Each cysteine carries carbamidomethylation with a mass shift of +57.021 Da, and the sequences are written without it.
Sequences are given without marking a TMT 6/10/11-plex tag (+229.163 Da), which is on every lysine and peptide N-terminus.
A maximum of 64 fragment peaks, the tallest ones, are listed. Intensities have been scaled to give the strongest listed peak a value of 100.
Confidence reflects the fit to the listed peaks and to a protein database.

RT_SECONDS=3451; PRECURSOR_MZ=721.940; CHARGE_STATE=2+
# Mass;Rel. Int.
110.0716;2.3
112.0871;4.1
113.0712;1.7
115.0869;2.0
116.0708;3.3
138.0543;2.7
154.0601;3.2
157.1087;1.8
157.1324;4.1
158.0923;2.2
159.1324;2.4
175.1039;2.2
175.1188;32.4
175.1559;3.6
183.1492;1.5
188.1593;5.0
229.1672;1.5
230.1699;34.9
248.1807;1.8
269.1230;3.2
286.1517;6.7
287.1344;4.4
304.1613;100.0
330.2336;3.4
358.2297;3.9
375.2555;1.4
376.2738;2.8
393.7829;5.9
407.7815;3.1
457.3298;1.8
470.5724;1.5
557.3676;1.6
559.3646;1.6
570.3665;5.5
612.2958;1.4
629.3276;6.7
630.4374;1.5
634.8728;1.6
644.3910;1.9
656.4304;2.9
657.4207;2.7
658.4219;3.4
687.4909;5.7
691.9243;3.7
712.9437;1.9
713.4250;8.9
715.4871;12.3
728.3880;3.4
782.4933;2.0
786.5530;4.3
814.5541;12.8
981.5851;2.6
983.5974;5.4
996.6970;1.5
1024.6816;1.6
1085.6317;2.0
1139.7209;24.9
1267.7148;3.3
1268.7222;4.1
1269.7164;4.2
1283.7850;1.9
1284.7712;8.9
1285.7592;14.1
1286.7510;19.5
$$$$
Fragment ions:
m/z 175.12: y1
m/z 304.16: y2
m/z 629.33: y5
m/z 728.39: y6
m/z 1085.63: y7
m/z 358.23: b1
m/z 715.49: b2
m/z 814.55: b3
m/z 1024.68: b5
m/z 1139.72: b6
m/z 570.37: b6^2+
m/z 634.87: b7^2+
m/z 157.11: y1-H2O
m/z 158.09: y1-NH3
m/z 286.15: y2-H2O
m/z 287.13: y2-NH3
m/z 612.30: y5-NH3
m/z 330.23: a1
m/z 687.49: a2
m/z 786.55: a3
m/z 996.70: a5
m/z 712.94: p-H2O^2+
m/z 713.43: p-NH3^2+
m/z 457.33: int KV
m/z 112.09: immonium R-NH3
m/z 230.17: intact tag
Possible peptides: {"QKVPIDER": 0.99}
Modifications: only the fixed ones
Molecular formula: C58[13C]8H113N15[15N]2O18
Theoretical neutral mass: 1441.8659 Da
Explained intensity: 67%
Bond coverage: 6 of 7
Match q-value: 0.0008
Precursor neutral mass: 1441.865 Da
Order not fixed by the main ion series: P4-I5

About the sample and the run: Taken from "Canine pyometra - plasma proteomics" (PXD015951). This one is from Canis lupus familiaris. Plasma proteome profiles of dogs with pyometra, a uterine inflammatory disease from secondary bacterial infection, were compared with clinically healthy dogs. Six healthy and six affected bitches were analysed with TMT sixplex labelling, with a pooled internal standard in each set. The digesting enzyme was trypsin. Mass spectrometer: Q Exactive Plus.